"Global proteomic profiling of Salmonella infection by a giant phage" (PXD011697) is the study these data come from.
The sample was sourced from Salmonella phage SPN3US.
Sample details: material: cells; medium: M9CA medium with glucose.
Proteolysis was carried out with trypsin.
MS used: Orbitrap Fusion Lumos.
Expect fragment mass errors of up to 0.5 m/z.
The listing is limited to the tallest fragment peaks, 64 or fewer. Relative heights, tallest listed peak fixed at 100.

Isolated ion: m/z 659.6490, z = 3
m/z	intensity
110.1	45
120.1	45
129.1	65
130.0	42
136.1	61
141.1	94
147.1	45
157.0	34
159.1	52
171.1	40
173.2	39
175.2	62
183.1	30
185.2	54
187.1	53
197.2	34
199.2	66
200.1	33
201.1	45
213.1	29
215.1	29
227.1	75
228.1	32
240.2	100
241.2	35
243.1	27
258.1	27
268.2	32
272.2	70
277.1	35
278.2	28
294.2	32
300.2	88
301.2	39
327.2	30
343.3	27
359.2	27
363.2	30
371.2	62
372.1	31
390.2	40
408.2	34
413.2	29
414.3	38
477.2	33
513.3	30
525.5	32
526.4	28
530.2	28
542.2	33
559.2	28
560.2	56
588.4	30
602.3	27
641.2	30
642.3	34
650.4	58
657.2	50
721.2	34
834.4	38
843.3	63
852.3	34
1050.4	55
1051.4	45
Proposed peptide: IWPEYSASSLSVDETHR 99%
Calculated monoisotopic mass: 1975.9276 Da | Error: -1.2 ppm | Matched intensity: 26% | Bond coverage: 6 of 16 | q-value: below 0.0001 | Neutral mass: 1975.925 Da | Stretches of unproven order: I1-W2, P3-L10, S11-V12, T15-H16
Assignments:
* 175.2 = y1 +R
* 413.2 = y3 +TH
* 542.2 = y4 +E
* 657.2 = y5 +D
* 843.3 = y7 +SV
* 560.2 = y15³⁺
* 300.2 = b2 +IW
* 294.2 = y2-H2O
* 602.3 = b11-H2O²⁺
* 272.2 = a2
* 559.2 = b10-H2O²⁺ or b10-NH3²⁺
* 110.1 = imm. H
* 136.1 = imm. Y
* 159.1 = imm. W